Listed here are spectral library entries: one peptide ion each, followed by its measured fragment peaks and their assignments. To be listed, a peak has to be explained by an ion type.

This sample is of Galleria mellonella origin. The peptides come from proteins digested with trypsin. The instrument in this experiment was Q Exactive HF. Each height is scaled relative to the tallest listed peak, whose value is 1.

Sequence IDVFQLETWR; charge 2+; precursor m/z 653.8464
201.124,0.196 [a2]
214.156,0.019 [internal QL-28]
215.103,0.042 [internal DV]
219.150,0.132 [internal VF-28]
225.124,0.016 [internal LE-18]
229.119,0.704 [b2]
242.151,0.029 [internal QL]
243.133,0.021 [internal LE]
247.145,0.048 [internal VF]
260.139,0.025 [internal TW-28]
276.135,0.188 [internal FQ]
288.135,0.027 [internal TW]
300.192,0.044 [a3]
310.178,0.016 [b3-18]
328.188,0.273 [b3]
344.172,0.089 [y2-17]
361.199,0.109 [y2]
362.171,0.027 [internal DVF]
375.204,0.057 [internal VFQ]
389.220,0.041 [internal FQL]
407.714,0.062 [y6-18^2]
445.218,0.060 [y3-17]
447.263,0.036 [a4]
462.247,0.298 [y3]
475.257,0.029 [b4]
481.741,0.022 [y7-17^2]
490.234,0.036 [internal DVFQ]
573.280,0.037 [y4-18]
586.293,0.017 [b5-17]
591.290,0.433 [y4]
603.314,0.027 [b5]
686.363,0.022 [y5-18]
687.350,0.035 [y5-17]
704.374,0.774 [y5]
814.422,0.143 [y6-18]
815.410,0.257 [y6-17]
832.433,0.812 [y6]
961.496,0.029 [y7-18]
962.472,0.052 [y7-17]
979.501,1.000 [y7]
1061.546,0.021 [y8-17]
1062.542,0.022 [y8-17+i]
1078.570,0.365 [y8]
1176.574,0.047 [y9-17]
1193.599,0.365 [y9]
Match confidence: 0.99

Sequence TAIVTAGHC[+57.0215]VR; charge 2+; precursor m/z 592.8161
201.124,0.065 [internal VT]
213.160,0.039 [internal IV]
286.176,0.313 [b3]
298.100,0.045 [internal HC[+57.0215]]
385.245,0.032 [b4]
400.697,0.123 [y7^2]
434.216,0.082 [y3]
450.230,0.100 [y8^2]
506.772,0.040 [y9^2]
571.282,0.074 [y4]
628.298,0.346 [y5]
699.334,0.406 [y6]
783.364,0.053 [y7-17]
800.385,1.000 [y7]
899.452,0.589 [y8]
1012.545,0.127 [y9]
Match confidence: 0.99